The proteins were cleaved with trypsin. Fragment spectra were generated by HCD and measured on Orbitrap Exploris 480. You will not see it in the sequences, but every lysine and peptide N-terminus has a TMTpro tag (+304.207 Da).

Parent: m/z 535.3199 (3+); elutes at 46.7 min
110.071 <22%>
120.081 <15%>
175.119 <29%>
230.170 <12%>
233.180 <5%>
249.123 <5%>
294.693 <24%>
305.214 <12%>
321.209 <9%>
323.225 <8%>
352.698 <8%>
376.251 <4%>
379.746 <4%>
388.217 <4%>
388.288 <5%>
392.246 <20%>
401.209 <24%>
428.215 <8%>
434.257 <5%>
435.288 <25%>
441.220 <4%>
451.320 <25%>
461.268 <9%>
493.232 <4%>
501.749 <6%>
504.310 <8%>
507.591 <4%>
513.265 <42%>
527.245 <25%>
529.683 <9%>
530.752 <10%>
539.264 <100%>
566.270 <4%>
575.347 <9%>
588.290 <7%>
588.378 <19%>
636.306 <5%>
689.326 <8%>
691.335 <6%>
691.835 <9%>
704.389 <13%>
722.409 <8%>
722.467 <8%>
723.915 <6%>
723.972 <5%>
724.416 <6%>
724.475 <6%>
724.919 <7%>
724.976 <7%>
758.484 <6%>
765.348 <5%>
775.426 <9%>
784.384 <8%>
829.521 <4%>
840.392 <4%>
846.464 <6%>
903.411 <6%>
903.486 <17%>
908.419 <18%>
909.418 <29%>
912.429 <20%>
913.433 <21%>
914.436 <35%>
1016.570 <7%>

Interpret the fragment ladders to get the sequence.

The uncharged mass of the precursor at m/z 535.3199 (3+) is 1602.938 Da.

y series, read from the C-terminus, starting from water plus a proton (19.018):
y1 451.320: +432.302 = K(+304.21)
y2 588.378: +137.058 = H
y4 758.484: +170.106 = a gap that fits A + V, or G + L/I (order open)
y5 829.521: +71.037 = A
From the final y ion to the full peptide (MH+): 774.42 = a gap of unknown composition

The b ladder begins at 1.007 (a proton) and is read from the N-terminus:
b1 376.251: +375.244 = A with the terminal +304.21
b2 504.310: +128.059 = Q
b3 575.347: +71.037 = A
b4 704.389: +129.042 = E
b5 775.426: +71.037 = A
b6 846.464: +71.038 = A
b7 903.486: +57.022 = G
b8 1016.570: +113.084 = L/I
(MH+ - H2O) less the final b ion: 569.36 = a gap that fits H + K(+304.21) (order open)

The sequence assigned to this spectrum is AQAEAAGLHK, and its computed mass is 1602.934 Da. The masses do not tell L from I, so that choice is not read from the ladders.

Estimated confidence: almost certain
Annotated peaks: imm H 110.071, y2(2+) 294.693, whole tag 305.214, b1 376.251, y4(2+) 379.746, y1 451.320, b2 504.310, b3 575.347, y2 588.378, b4 704.389, y4 758.484, b5 775.426, y5 829.521, b6 846.464, b7 903.486, b8 1016.570